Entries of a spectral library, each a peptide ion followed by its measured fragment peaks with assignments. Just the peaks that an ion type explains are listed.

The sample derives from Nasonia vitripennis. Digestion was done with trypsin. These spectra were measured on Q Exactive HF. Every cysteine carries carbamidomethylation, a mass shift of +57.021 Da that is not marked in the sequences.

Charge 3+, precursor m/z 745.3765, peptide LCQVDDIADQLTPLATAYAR
'171.112' '119' [internal-TP-CO]; '175.119' '98' [y1]; '183.149' '131' [internal-PL-CO]; '187.071' '44' [internal-AD]; '197.127' '43' [internal-LT-H2O]; '199.107' '39' [internal-TP]; '200.139' '42' [internal-QV-CO]; '201.123' '89' [internal-DI-CO]; '207.112' '121' [internal-AY-CO]; '211.144' '98' [internal-PL];
'215.137' '123' [internal-LT]; '228.134' '41' [internal-QV]; '229.118' '43' [internal-DI]; '235.107' '131' [internal-AY]; '244.091' '99' [internal-DQ]; '274.122' '109' [b2]; '289.094' '38' [internal-CQ]; '315.130' '64' [internal-ADQ]; '402.177' '83' [b3]; '431.741' '96' [y8++];
'480.254' '53' [y4]; '482.261' '44' [y9++]; '501.245' '60' [b4]; '581.303' '108' [y5]; '616.276' '40' [b5]; '652.340' '234' [y6]; '731.298' '159' [b6]; '765.429' '97' [y7]; '826.374' '40' [b7-H2O]; '844.382' '117' [b7];
'862.476' '999' [y8]; '915.412' '75' [b8]; '963.523' '344' [y9]; '1076.610' '70' [y10]; '1158.500' '77' [b10]
Probability correct: 99%